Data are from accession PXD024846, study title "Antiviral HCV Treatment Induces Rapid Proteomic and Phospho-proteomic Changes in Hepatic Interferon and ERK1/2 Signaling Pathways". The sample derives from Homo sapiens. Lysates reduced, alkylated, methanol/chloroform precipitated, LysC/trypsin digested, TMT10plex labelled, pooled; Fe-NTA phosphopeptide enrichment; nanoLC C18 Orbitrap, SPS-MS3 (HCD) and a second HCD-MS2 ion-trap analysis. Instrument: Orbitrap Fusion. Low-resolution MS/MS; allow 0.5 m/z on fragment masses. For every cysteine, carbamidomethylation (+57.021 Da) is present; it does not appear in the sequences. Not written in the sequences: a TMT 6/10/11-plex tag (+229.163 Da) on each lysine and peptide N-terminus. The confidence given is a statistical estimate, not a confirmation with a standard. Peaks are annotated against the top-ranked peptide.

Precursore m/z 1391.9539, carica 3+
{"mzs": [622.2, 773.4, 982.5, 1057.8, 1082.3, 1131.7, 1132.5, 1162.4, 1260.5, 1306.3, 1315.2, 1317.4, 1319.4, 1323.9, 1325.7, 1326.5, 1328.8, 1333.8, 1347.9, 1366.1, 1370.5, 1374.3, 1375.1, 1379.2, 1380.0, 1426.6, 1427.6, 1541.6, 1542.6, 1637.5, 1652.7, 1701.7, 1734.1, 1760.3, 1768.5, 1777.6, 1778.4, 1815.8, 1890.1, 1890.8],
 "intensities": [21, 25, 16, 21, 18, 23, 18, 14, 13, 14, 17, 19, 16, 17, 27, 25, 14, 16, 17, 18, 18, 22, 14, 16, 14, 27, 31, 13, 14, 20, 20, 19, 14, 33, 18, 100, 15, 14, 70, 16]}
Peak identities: -
Proposed sequence: unidentified
Neutral mass: 4172.840 Da